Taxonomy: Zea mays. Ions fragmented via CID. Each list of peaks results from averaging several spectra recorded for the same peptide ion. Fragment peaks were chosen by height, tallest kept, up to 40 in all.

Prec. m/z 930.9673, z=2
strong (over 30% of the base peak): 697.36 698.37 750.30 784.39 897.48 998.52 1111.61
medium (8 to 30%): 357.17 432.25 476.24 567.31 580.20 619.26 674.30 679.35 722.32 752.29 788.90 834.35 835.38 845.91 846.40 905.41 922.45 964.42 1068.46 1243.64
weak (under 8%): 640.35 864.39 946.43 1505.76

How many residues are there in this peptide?
Peptide length = 18 residues.

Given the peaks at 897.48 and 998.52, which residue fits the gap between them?
The separation is 101.04, consistent with threonine (T) at residue mass 101.05.

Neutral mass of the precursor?
It is 1859.920 Da, since (m/z − 1.00728) × 2 gives that value.

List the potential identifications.
GLDAFDMITLSGAHSIGR - high

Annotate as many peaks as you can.
432.25: y4; 640.35: y6; 697.36: y7; 784.39: y8; 897.48: y9; 998.52: y10; 1111.61: y11; 679.35: y13^2; 845.91: y16^2; 357.17: b4; 619.26: b6; 750.30: b7; 964.42: b9; 946.43: b9-H2O; 922.45: precursor-NH3^2; 846.40: y16^2 13C

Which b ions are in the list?
b4, b6, b7 and b9.

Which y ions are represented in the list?
y4, y6, y7, y8, y9, y10, y11, y13 and y16.